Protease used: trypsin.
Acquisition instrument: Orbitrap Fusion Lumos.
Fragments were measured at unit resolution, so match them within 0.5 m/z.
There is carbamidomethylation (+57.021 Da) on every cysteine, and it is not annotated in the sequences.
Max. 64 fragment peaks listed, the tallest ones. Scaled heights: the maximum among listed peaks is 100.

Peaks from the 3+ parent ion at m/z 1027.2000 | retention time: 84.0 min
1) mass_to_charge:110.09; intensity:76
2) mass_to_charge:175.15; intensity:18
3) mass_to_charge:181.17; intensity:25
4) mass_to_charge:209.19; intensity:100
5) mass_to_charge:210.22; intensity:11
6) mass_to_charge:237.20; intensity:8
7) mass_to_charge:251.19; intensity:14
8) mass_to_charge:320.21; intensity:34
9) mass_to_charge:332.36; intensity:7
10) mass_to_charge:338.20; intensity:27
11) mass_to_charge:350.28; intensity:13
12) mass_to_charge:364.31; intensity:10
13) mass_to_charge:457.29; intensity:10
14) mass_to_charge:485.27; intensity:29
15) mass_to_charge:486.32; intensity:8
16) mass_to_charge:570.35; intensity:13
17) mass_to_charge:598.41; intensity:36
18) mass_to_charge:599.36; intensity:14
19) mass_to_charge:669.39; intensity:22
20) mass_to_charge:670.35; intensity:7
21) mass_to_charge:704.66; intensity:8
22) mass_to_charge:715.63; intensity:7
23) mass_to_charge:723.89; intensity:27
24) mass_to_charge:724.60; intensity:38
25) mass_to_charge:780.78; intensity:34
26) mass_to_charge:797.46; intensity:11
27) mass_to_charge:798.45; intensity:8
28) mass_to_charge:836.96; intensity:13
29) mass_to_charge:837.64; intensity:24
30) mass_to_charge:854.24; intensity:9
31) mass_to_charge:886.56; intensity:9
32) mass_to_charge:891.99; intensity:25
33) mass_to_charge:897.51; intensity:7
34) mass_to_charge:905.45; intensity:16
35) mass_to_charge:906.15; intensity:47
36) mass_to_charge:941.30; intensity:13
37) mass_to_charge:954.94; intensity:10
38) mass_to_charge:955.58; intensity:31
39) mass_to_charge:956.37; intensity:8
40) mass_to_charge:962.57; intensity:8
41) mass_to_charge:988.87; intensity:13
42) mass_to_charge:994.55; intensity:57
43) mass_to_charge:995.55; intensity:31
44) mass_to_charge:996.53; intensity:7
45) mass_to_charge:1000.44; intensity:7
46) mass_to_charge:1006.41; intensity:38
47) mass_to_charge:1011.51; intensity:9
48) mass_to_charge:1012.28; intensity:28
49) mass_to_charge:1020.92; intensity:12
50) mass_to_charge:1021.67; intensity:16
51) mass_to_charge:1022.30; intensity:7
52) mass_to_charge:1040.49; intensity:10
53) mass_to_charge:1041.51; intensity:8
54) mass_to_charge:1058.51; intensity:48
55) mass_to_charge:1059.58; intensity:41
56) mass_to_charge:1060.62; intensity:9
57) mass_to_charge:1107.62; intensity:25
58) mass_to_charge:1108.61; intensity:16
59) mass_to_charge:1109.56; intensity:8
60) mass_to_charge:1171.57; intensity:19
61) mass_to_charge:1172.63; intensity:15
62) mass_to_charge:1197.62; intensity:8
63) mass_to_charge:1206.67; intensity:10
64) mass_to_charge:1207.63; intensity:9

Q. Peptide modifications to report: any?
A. Yes. Modification list: oxidation on M24.

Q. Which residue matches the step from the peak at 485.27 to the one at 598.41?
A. With a residue mass of 113.08, leucine or isoleucine (L/I) matches the gap of 113.14.

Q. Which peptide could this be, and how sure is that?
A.
1. HAEFLAQQDGVIHLLHVLPGSASM[Oxidation]SLHR (0.99)

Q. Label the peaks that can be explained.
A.
- 209.19: b2
- 110.09: immonium H
- 1058.51: y10
- 598.41: b5
- 320.21: b3-18
- 780.78: b14^2+
- 485.27: b4
- 338.20: b3
- 723.89: b13^2+
- 181.17: a2
- 669.39: b6
- 1171.57: y11
- 175.15: y1
- 905.45: b16^2+
- 1172.63: y11 isotope
- 599.36: b5 isotope
- 570.35: a5
- 836.96: b15^2+
- 797.46: b7
- 457.29: a4
- 954.94: b17^2+
- 1040.49: b9
- 1011.51: b18^2+ or y19-18^2+
- 486.32: b4 isotope
- 704.66: y13^2+
- 897.51: a8
- 670.35: b6 isotope